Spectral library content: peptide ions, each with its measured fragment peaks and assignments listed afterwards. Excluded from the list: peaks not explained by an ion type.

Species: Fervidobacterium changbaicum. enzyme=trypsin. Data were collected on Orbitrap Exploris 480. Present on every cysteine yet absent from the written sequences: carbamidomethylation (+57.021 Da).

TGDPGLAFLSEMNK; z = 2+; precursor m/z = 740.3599
[
[939.4580:100.0] y8
[868.4229:67.3] y7
[155.0816:64.9] int(PG)
[129.1020:52.9] y1-18
[608.2719:50.1] y5
[274.1025:44.3] b3
[721.3562:44.1] y6
[1109.5697:43.1] y10
[603.8156:39.5] y11(2+)
[268.1660:36.9] int(PGL)
[159.0765:34.8] b2
[1206.6263:33.6] y11
[120.0807:29.5] F immonium
[261.1562:24.3] y2
[392.1960:20.9] y3
[339.2036:20.4] int(PGLA)
[1052.5536:20.4] y9
[541.2632:19.9] b6
[147.1128:14.9] y1
[270.1093:14.7] int(GDP)
[428.1801:13.8] b5
[127.0869:12.5] int(PG-28)
[521.2358:10.0] y4
[486.2717:10.0] int(PGLAF)
[759.3698:9.7] b8
[410.1647:9.6] b5-18
[612.2975:9.4] b7
[217.0815:9.3] int(SE)
[213.0868:8.4] int(DP)
[375.1715:7.8] y3-17
]
Match probability: 0.99

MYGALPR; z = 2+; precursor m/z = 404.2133
[
[513.3132:100.0] y5
[267.1162:69.5] a2
[136.0755:67.4] Y immonium
[676.3769:55.3] y6
[175.1190:35.2] y1
[255.1449:31.4] y2-17
[292.1292:24.3] int(YGA)
[272.1714:12.6] y2
[158.0922:11.5] y1-17
[456.2917:9.1] y4
[633.3098:8.9] b6
[295.1117:4.3] b2
[129.1131:3.5] R immonium
]
Match probability: 0.99